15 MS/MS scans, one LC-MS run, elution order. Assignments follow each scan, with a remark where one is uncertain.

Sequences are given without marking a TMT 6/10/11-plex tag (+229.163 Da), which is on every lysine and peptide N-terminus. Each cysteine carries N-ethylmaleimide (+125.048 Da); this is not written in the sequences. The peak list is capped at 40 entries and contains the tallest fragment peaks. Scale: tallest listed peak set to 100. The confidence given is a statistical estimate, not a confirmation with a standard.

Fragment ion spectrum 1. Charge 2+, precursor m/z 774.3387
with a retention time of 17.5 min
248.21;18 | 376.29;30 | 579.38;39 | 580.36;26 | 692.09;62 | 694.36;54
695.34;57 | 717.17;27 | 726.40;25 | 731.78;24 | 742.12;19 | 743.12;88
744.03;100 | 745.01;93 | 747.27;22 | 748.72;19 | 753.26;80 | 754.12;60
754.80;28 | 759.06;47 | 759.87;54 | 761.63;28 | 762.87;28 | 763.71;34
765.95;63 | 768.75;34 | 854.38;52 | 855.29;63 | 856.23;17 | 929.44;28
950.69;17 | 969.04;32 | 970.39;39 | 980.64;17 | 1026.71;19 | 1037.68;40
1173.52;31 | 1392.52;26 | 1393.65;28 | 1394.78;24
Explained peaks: y7 (854.38) | b3 +SFD (579.38) | b4 +D (694.36)
Likeliest peptide: SFDDSGSGYCR
Probability correct: 60%
Close rivals: none in contention

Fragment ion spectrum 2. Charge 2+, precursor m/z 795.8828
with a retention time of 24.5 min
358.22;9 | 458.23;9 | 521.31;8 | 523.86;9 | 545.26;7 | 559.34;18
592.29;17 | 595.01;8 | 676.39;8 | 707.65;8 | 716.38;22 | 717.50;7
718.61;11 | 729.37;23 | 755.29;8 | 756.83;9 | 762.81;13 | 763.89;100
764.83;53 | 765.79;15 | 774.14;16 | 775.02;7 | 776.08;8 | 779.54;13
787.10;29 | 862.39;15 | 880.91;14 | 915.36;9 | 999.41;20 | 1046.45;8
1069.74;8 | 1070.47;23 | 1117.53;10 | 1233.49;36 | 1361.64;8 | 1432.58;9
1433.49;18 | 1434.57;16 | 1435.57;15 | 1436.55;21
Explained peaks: y4 (545.26) | y5 +M (676.39) | y6 +W (862.39) | y7 +H (999.41) | y8 +A (1070.47) | y9 +Y (1233.49) | b1 +Q (358.22) | b2 +Y (521.31) | b3 +A (592.29) | b4 +H (729.37) | b5 +W (915.36) | b5(2+) (458.23) | b6 +M (1046.45) | b6(2+) (523.86) | b7 +A (1117.53) | b7(2+) (559.34) | b8(2+) +A (595.01) | parent-18(2+) (787.10)
Likeliest peptide: QYAHWMAACR
Probability correct: 99%
Close rivals: none in contention
Modified residues: only the fixed ones | Species: Mus musculus

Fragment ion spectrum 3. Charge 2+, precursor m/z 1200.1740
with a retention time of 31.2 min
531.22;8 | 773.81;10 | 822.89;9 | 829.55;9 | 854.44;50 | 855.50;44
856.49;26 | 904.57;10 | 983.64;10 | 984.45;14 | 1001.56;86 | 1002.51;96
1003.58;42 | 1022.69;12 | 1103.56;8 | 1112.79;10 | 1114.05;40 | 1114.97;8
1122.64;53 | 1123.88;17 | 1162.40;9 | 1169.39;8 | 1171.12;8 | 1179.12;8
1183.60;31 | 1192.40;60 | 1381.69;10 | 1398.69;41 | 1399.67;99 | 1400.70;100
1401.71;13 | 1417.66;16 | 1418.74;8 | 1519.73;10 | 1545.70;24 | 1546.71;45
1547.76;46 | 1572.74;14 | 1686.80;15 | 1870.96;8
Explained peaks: y4 (531.22) | y7 +PLL (854.44) | y12 (1398.69) | b3 +QKN (829.55) | b5 +GD (1001.56) | b10 (1545.70) | y12-17 (1381.69) | b5-17 (984.45) | b9-17 (1399.67) | y8 or b5-18 (983.64) | b9-17 13C (1400.70)
Likeliest peptide: QKNGDTSVQEPLLNLER
Probability correct: 90%
Close rivals: none in contention
Modified residues: only the fixed ones | Species: Mus musculus

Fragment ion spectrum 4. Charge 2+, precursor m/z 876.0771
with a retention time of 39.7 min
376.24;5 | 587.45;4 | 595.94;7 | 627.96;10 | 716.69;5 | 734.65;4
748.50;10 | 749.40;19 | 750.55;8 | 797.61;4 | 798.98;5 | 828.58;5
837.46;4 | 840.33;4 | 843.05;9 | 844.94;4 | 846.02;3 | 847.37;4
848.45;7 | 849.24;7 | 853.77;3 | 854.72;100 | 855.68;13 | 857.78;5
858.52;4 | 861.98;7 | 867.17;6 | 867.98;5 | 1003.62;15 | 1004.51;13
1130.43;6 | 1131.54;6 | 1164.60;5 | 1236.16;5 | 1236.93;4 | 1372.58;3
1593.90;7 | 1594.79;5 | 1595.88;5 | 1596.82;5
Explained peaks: y1 +K (376.24) | y5 (837.46) | y8 +TLI (1164.60) | b1 +K (587.45) | parent-18(2+) (867.17)
Likeliest peptide: KTLITFVNK
Probability correct: 90%
Close rivals: none in contention
Modified residues: only the fixed ones | Species: Mus musculus

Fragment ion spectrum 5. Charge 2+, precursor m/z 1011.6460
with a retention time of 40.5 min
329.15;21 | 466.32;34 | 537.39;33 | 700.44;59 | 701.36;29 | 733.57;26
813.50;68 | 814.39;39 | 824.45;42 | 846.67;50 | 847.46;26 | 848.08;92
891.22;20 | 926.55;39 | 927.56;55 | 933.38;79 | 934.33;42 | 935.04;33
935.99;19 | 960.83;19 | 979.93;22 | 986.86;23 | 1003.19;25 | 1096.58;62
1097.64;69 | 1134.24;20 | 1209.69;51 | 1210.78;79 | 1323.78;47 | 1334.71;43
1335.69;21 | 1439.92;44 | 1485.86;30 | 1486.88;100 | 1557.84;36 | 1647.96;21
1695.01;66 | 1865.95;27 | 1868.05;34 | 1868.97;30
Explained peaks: y2 +KK (733.57) | y3 +L (846.67) | y5 +SY (1096.58) | y6 +I (1209.69) | y8 +YI (1485.86) | b1 +V (329.15) | b2 +H (466.32) | b3 +A (537.39) | b4 +Y (700.44) | b5 +I (813.50) | b6 +I (926.55) | b4 13C (701.36) | b5 13C (814.39)
Likeliest peptide: VHAYIISYLKK
Probability correct: 99%
Close rivals: none in contention
Modified residues: only the fixed ones

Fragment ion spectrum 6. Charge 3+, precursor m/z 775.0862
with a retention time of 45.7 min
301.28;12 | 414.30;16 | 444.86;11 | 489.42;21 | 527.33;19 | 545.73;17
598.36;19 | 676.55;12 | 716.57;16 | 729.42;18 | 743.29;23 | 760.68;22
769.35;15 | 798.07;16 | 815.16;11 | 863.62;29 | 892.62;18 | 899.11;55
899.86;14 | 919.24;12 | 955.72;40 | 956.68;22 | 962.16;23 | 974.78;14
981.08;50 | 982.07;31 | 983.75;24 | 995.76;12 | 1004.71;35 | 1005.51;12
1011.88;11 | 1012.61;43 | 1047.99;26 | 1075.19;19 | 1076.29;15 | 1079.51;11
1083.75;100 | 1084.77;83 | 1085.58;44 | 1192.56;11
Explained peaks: y4(2+) (444.86) | y9(2+) (716.57) | y10(2+) +Y (798.07) | y11(2+) +M (863.62) | y12(2+) +A (899.11) | y13(2+) +L (955.72) | y14(2+) +L (1011.88) | b1 +A (301.28) | b2 +L (414.30) | b3 +L (527.33) | b4 +A (598.36) | b5 +M (729.42) | b6 +Y (892.62) | b14(2+) (974.78) | parent-18(3+) (769.35)
Likeliest peptide: ALLAMYTNQAEQCRK
Probability correct: 99%
Close rivals: none in contention
Modified residues: only the fixed ones | Species: Mus musculus

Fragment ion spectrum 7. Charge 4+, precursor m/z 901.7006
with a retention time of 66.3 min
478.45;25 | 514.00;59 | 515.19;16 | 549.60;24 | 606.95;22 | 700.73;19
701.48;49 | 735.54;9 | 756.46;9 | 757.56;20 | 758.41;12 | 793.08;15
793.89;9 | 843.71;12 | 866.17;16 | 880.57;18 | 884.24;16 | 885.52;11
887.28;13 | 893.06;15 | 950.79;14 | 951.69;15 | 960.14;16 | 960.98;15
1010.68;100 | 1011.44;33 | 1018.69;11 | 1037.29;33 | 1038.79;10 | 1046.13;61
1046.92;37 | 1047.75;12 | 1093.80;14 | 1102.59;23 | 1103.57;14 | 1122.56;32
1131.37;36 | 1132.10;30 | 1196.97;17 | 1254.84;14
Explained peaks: y18(2+) (960.14) | y19(2+) +T (1010.68) | y20(2+) +A (1046.13) | y21(2+) +L (1102.59) | y21(3+) (735.54) | y22(2+) +G (1131.37) | y23(2+) +M (1196.97) | b6 (756.46) | b9(2+) +QAA (514.00)
Likeliest peptide: GEAGVLQAAADMGLATQQQEGATNASHTFSSVAR
Probability correct: 60%
Close rivals: none in contention

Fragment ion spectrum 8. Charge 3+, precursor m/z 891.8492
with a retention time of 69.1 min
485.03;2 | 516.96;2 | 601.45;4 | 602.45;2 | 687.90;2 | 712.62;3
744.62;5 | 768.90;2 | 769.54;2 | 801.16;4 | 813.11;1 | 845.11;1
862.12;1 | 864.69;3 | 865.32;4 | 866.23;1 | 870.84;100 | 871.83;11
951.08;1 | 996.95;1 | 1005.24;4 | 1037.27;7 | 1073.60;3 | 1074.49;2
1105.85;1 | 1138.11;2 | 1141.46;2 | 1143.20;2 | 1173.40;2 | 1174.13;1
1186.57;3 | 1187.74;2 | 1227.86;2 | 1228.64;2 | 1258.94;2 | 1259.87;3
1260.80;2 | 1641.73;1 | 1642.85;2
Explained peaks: y5 (601.45) | y10 (1073.60) | y11 +I (1186.57) | y19(2+) (1138.11) | y20(2+) +A (1173.40) | b6(2+) (516.96) | b9(2+) +PNM (687.90) | b10(2+) +I (744.62) | b11(2+) +I (801.16) | b16(2+) (1037.27) | b18(2+) +LV (1143.20) | y5 13C (602.45) | y10 13C (1074.49) | y11 13C (1187.74)
Likeliest peptide: VAGM[+15.9949]AKPNMIISVNGDLVTIR
Probability correct: 80%
Close rivals: VAGMAKPNM[+15.9949]IISVNGDLVTIR 10%
Same sequence; the site is what is uncertain.
Species: Mus musculus

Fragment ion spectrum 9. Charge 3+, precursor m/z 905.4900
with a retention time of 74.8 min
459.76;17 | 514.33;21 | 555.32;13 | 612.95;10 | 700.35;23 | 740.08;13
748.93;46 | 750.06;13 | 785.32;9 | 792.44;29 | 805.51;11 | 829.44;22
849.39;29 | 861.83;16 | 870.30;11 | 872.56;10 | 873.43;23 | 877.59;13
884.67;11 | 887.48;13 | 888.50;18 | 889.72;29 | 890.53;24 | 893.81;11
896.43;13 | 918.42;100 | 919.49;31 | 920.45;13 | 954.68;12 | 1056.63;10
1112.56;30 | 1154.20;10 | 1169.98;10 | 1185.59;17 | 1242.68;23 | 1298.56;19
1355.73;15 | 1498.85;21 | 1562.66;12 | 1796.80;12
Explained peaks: y6 (918.42) | y6(2+) (459.76) | y20(2+) (1185.59) | b3 +DLP (555.32) | b5 +TE (785.32) | b8 +TGL (1056.63) | b10 +SV (1242.68) | b11 +I (1355.73) | b13(2+) +NN (792.44) | b14(2+) +N (849.39) | b15 +V (1796.80) | b20(2+) (1169.98) | y14-18(2+) (877.59) | b10-18(2+) (612.95) | y6 13C (919.49)
Likeliest peptide: DLPTETGLSVINNNVPQADMK
Probability correct: 90%
Close rivals: none in contention
Modified residues: only the fixed ones | Species: Mus musculus

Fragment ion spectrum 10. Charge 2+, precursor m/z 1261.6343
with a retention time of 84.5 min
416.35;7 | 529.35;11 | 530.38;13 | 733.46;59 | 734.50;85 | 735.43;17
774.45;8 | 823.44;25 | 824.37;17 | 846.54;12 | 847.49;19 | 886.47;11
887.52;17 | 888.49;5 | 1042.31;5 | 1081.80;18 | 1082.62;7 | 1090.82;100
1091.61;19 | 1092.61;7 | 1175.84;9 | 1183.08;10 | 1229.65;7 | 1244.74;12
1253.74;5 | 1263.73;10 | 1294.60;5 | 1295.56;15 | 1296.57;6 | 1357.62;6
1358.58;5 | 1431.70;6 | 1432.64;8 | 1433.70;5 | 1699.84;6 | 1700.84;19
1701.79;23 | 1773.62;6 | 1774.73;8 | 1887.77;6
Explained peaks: y7 (823.44) | y11 (1294.60) | y12 +H (1431.70) | b12 (1699.84) | b5-17 (733.46) | y7 13C (824.37)
Likeliest peptide: NPPVLCLHGWLDNANSFDR
Probability correct: 60%
Close rivals: none in contention

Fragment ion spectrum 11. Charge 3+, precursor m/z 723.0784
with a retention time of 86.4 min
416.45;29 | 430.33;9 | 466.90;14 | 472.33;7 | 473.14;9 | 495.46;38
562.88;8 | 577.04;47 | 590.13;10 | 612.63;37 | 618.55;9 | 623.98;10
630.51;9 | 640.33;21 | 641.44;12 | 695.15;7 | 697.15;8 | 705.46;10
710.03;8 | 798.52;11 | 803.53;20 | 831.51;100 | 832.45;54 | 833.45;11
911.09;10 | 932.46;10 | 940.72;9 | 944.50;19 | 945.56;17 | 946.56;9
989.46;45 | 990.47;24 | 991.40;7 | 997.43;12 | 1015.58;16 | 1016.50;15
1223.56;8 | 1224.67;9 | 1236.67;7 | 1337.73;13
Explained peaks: y7 (803.53) | y8 +W (989.46) | y8(2+) (495.46) | y10 +HP (1223.56) | y10(2+) (612.63) | b4 (944.50) | b4(2+) (473.14) | b6(2+) +HP (590.13) | b12(2+) (940.72) | b13(2+) +I (997.43) | y8 13C (990.47)
Likeliest peptide: LKEDHPWMVVEGIR
Probability correct: 90%
Close rivals: none in contention
Modified residues: only the fixed ones | Species: Mus musculus

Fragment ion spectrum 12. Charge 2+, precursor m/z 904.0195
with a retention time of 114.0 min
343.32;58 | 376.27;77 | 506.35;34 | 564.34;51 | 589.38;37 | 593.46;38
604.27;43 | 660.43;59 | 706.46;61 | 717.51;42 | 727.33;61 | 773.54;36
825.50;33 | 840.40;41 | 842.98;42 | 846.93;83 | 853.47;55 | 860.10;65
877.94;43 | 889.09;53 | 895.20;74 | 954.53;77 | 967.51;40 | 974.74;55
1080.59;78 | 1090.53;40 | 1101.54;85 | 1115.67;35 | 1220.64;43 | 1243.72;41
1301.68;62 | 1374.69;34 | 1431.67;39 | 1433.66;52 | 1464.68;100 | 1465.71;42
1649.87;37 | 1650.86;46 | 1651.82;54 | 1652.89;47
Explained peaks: y1 +K (376.27) | y3 +MG (564.34) | y4 +Y (727.33) | y5 +L (840.40) | y6 +N (954.53) | y7 +F (1101.54) | y9 +SL (1301.68) | y10 +Y (1464.68) | b1 +I (343.32) | b2 +Y (506.35) | b3 +S (593.46) | b4 +L (706.46) | b5 +F (853.47) | b6 +N (967.51) | b7 +L (1080.59) | b8 +Y (1243.72) | b9 +M (1374.69) | b10 +G (1431.67) | parent-18(2+) (895.20) | y10 13C (1465.71)
Likeliest peptide: IYSLFNLYMGK
Probability correct: 99%
Close rivals: none in contention
Modified residues: only the fixed ones | Species: Mus musculus

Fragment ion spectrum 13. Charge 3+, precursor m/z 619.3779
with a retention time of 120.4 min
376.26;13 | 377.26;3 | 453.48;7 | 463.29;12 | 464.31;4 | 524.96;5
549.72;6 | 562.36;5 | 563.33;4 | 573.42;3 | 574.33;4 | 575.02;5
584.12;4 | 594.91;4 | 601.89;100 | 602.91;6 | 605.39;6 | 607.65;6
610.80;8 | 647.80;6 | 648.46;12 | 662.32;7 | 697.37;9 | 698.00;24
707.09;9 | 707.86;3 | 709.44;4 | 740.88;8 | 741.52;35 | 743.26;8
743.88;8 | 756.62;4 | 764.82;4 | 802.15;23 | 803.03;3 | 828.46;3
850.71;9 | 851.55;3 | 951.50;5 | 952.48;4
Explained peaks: y1 +K (376.26) | y2 +S (463.29) | y3 +V (562.36) | y4 +F (709.44) | y6(2+) +PV (453.48) | b6 (951.50) | b7(2+) +P (524.96) | b8(2+) +V (574.33) | b10(2+) +FV (697.37) | b11(2+) +S (740.88) | y1 13C (377.26) | y2 13C (464.31)
Likeliest peptide: APLVCLPVFVSK
Probability correct: 90%
Close rivals: none in contention
Modified residues: only the fixed ones

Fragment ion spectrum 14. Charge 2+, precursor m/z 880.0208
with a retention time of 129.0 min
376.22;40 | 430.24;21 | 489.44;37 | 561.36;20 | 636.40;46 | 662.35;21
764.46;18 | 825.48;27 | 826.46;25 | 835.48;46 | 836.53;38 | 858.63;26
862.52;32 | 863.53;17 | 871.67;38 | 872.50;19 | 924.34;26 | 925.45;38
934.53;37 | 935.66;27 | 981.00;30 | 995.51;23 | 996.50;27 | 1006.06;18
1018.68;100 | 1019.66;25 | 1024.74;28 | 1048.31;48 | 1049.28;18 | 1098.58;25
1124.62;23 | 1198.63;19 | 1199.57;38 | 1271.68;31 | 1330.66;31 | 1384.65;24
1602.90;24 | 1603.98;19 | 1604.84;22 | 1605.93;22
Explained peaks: y1 +K (376.22) | y2 +L (489.44) | y3 +F (636.40) | y4 +Q (764.46) | y5 +A (835.48) | y6 +V (934.53) | y8 +TY (1198.63) | b2 +SI (430.24) | b3 +M (561.36) | b4 +T (662.35) | b5 +Y (825.48) | b6 +V (924.34) | b7 +A (995.51) | y6 13C (935.66)
Likeliest peptide: SIMTYVAQFLK
Probability correct: 99%
Close rivals: none in contention
Modified residues: only the fixed ones | Species: Mus musculus

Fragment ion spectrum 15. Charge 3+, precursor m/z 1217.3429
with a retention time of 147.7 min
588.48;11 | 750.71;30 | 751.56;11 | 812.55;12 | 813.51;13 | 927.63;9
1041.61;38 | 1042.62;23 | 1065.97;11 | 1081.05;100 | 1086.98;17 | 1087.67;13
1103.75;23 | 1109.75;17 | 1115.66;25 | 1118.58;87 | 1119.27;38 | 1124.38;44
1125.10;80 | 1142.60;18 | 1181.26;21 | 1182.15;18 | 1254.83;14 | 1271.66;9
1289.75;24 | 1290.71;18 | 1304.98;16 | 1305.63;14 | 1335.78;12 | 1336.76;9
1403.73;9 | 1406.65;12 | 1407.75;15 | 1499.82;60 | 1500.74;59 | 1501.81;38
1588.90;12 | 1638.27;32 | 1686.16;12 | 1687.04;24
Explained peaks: y3 +IVK (588.48) | y6 +PLE (927.63) | y7 +N (1041.61) | y8 +T (1142.60) | y9 +F (1289.75) | b9 (1109.75) | b12 +ILA (1406.65) | b21(2+) (1124.38) | b22(2+) +I (1181.26) | b23(2+) +F (1254.83) | b24(2+) +T (1304.98) | b30(2+) (1638.27) | y5-17 (813.51) | b21-18(2+) (1115.66) | b6 or y5-18 (812.55) | y17(2+) or b20-18(2+) (1065.97) | y22(2+) or y9-18 (1271.66) | b11 or y23(2+) (1335.78) | y7 13C (1042.62) | y9 13C (1290.71)
Likeliest peptide: DGSIPLPAEILAGGCAGGSQVIFTNPLEIVK
Probability correct: 90%
Close rivals: none in contention
Modified residues: only the fixed ones | Species: Mus musculus

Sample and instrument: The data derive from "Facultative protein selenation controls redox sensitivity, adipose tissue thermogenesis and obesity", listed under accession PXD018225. The sample analysed here came from Mus musculus. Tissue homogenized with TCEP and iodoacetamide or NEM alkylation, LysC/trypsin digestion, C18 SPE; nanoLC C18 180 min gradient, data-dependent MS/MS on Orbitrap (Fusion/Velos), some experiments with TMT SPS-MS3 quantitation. Protein digestion was performed with trypsin. MS/MS on LTQ Orbitrap Velos, fragmentation by CID. Low-resolution MS/MS; allow 0.5 m/z on fragment masses.